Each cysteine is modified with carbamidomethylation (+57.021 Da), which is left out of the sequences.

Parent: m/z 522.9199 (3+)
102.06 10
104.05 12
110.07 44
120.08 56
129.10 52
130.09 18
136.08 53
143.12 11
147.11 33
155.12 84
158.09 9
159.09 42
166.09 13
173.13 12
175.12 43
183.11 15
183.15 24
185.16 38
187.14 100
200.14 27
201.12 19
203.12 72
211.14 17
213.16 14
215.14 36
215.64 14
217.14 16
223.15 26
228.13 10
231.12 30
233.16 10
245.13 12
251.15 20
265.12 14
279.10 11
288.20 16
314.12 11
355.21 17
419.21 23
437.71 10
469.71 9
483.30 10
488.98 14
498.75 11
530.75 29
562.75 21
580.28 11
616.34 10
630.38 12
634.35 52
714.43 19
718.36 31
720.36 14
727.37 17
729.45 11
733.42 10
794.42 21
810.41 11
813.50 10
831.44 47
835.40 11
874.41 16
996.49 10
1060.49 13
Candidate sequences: {"VMLVWM(ox)DEKPM(ox)R": "very likely"}
Modified residues: oxidation on M6 and oxidation on M11
Interpreted peaks:
102.06 10 immonium E
104.05 12 immonium M
110.07 44 none
120.08 56 none
129.10 52 none
130.09 18 none
136.08 53 none
143.12 11 none
147.11 33 none
155.12 84 none
158.09 9 y1-NH3
159.09 42 immonium W
166.09 13 none
173.13 12 none
175.12 43 y1
183.11 15 none
183.15 24 none
185.16 38 none
187.14 100 none
200.14 27 none
201.12 19 none
203.12 72 a2
211.14 17 none
213.16 14 none
215.14 36 none
215.64 14 none
217.14 16 none
223.15 26 none
228.13 10 none
231.12 30 b2
233.16 10 none
245.13 12 none
251.15 20 none
265.12 14 none
279.10 11 none
288.20 16 none
314.12 11 none
355.21 17 y3-CH4SO
419.21 23 y3
437.71 10 y7-CH4SO++
469.71 9 y7++
483.30 10 y4-CH4SO
488.98 14 none
498.75 11 none
530.75 29 y8-CH4SO++
562.75 21 y8++
580.28 11 none
616.34 10 none
630.38 12 none
634.35 52 none
714.43 19 none
718.36 31 none
720.36 14 none
727.37 17 y6-CH4SO
729.45 11 none
733.42 10 none
794.42 21 none
810.41 11 none
813.50 10 none
831.44 47 none
835.40 11 none
874.41 16 y7-CH4SO
996.49 10 none
1060.49 13 y8-CH4SO

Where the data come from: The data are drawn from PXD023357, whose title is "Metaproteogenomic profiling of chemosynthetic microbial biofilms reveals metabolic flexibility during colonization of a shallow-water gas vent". Conditions of this sample: organism: microbial mat metagenome (Epsilon- and Gammaproteobacteria); material: filamentous microbial biofilm; setting: shallow-water marine gas vent, about 3 m depth; extract: total protein, Laemmli buffer and urea, in-gel trypsin digest; method: label-free nanoLC-MS/MS, C18, Q Exactive HF, data-dependent acquisition. The sample was digested using trypsin.